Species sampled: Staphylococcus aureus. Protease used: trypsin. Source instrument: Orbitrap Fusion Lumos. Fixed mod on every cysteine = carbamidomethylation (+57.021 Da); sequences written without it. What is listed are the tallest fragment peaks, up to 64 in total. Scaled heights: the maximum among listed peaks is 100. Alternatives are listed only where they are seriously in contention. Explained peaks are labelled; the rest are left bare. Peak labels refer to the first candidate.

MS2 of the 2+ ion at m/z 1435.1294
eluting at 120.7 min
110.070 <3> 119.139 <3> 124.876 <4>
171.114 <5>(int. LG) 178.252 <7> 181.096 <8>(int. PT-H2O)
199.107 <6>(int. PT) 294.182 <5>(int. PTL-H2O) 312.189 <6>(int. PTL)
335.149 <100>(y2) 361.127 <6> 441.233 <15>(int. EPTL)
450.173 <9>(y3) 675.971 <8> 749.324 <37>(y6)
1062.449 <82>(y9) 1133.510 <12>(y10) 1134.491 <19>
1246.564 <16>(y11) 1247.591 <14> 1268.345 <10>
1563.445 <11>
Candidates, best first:
* GEPTLELNDDGGYFDLAPTDLGEN(deam)CR (60%)
* other (40%)
Precursor neutral mass: 2868.244 Da